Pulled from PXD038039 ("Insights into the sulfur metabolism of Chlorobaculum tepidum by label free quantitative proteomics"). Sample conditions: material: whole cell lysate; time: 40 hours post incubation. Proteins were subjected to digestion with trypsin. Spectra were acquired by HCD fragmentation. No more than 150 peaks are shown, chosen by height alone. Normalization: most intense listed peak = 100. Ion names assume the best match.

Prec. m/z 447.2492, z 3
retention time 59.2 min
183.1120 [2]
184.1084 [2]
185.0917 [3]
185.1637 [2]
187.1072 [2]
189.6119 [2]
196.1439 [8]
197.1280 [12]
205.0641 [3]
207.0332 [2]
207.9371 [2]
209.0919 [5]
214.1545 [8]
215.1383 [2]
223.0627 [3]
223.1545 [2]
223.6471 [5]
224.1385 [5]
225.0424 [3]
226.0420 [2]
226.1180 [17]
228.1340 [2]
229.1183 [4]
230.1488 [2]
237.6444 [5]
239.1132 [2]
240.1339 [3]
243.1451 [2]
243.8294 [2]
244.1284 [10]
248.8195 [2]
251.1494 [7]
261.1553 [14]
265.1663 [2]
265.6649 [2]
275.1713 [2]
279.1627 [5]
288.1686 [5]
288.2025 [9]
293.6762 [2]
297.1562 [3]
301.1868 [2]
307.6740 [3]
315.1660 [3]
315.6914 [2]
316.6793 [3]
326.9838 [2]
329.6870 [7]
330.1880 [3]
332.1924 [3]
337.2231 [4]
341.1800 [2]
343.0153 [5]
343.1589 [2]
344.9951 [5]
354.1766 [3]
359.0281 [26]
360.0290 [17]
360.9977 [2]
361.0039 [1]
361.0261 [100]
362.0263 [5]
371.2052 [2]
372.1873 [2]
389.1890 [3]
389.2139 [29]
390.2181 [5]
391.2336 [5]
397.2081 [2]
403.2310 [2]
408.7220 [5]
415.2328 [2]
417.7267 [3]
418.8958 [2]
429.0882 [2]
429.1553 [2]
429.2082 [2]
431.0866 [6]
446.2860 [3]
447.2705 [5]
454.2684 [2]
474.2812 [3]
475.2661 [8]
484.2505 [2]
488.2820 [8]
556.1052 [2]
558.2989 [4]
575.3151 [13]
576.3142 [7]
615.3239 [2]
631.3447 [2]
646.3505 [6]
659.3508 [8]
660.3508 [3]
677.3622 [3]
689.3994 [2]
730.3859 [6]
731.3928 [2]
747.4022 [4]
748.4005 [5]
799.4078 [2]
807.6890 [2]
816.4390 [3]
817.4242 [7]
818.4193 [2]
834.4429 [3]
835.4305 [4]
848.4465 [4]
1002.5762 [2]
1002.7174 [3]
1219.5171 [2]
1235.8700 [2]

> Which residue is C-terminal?
The residue is lysine (K).

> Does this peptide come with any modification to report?
No, nothing to report.

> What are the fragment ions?
y2 (261.1553), y3 (332.1924), y4 (389.2139), y5 (488.2820), y6 (575.3151), y7 (646.3505), y8 (747.4022), y9 (848.4465), y2-H2O (243.1451), y2-NH3 (244.1284), y3-NH3 (315.1660), y4-H2O (371.2052), y4-NH3 (372.1873), y10-H2O^2+ (484.2505), b2-H2O (224.1385), b3-H2O (337.2231), b4-H2O (474.2812), b4-NH3 (475.2661), b4-H2O^2+ (237.6444), b5-H2O^2+ (288.1686), b6-NH3 (677.3622), b7-NH3 (748.4005), b8-H2O (834.4429), b8-NH3 (835.4305), b8-H2O^2+ (417.7267), a2 (214.1545), internal-VGA (228.1340), y4 isotope (390.2181), y6 isotope (576.3142)

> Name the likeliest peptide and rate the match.
  QILHTTASVGANK - confident, 99%

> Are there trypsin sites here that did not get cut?
None present.